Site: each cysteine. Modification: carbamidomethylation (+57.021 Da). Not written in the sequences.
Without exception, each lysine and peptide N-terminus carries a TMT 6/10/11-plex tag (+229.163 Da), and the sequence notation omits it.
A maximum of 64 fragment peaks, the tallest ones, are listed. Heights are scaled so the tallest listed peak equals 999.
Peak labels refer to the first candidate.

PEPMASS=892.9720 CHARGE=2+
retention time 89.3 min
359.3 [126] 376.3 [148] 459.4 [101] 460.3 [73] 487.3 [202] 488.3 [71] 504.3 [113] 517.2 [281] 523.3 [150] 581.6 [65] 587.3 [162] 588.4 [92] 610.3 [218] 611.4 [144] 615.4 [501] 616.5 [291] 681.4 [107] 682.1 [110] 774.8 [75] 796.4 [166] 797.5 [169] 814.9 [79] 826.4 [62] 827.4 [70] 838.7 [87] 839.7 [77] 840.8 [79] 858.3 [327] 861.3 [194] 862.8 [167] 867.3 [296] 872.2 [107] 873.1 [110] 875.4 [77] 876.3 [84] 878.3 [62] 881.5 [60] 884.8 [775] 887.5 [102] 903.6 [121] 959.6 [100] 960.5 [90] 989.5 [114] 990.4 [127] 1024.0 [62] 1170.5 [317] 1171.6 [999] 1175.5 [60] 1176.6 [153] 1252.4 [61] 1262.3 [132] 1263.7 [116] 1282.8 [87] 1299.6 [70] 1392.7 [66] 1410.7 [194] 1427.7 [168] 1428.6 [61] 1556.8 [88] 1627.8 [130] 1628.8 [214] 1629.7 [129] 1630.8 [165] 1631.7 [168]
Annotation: 884.8 (precursor-NH3^2+), 615.4 (b3), 1170.5 (y7), 610.3 (y3), 487.3 (b2), 796.4 (y4), 587.3 (a3), 523.3 (y2), 376.3 (y1), 1262.3 (b8), 359.3 (b1 or y1-NH3), 989.5 (b6), 459.4 (a2), 959.6 (y5), 488.3 (b2 M+1), 1392.7 (b9-NH3), 826.4 (b5), 1175.5 (b7)
ID: EQQPNYWSFK (confidence 99%)
Modifications: only the fixed ones
Monoisotopic mass: 1783.9299 Da
Matched intensity: 34%
Source protein: SRC kinase signaling inhibitor 1 (Srcin1, A0A571BG39)
Protein's organism: Mus musculus
Order not shown by the fragments: E1-Q2, P4-N5

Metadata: Sample organism: Mus musculus. The digestion used trypsin. The data were collected using CID fragmentation. Fragment tolerance: 0.5 m/z.